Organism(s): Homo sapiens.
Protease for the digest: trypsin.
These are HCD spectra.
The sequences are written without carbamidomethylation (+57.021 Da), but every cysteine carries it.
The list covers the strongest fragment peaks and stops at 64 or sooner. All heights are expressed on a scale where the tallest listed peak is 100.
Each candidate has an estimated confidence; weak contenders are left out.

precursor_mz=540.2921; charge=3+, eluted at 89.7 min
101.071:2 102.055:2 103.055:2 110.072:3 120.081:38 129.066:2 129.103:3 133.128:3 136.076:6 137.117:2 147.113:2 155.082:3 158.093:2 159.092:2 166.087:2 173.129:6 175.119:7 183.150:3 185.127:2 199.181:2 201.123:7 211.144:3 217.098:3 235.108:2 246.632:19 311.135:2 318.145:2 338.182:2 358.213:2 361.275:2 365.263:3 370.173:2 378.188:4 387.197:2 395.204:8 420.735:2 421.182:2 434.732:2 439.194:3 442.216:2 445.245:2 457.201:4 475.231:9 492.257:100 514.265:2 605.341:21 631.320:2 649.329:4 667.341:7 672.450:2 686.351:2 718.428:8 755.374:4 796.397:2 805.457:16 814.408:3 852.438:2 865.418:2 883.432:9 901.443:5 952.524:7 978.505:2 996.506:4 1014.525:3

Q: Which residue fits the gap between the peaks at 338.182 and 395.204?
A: Gap: 57.022 | Match: glycine (G) | Residue mass: 57.021

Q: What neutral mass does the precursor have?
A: It comes to 1617.854 Da, via (m/z − 1.00728) × 3.

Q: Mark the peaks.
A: 492.257 [y4], 120.081 [imm(F)], 605.341 [y5], 246.632 [y4(2+)], 805.457 [y7], 883.432 [b10-H2O], 475.231 [y4-NH3], 718.428 [y6], 395.204 [y3], 201.123 [int(SL)], 175.119 [y1], 667.341 [b8], 952.524 [y8], 173.129 [int(SL-CO)], 136.076 [imm(Y)], 901.443 [b10], 996.506 [b11-H2O], 457.201 [b6], 649.329 [b8-H2O], 217.098 [int(FS-H2O)], 211.144 [int(PL)], 814.408 [b9], 155.082 [int(GP)], 1014.525 [b11], 183.150 [int(PL-CO)], 439.194 [b6-H2O], 129.066 [b2], 101.071 [a2], 370.173 [b5], 358.213 [int(PLF)], 235.108 [int(FS)], 445.245 [int(SPLF)], 796.397 [b9-H2O], 338.182 [y2], 318.145 [int(PGY)], 158.093 [y1-NH3]

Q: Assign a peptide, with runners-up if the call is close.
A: AGPGSSPLFSLLPGYR
Match confidence: 99%

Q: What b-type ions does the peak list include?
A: b2, b5, b6, b8, b9, b10 and b11.

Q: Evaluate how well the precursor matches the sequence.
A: The calculated m/z equals 540.2911; accordingly, the error equals +1.8 ppm.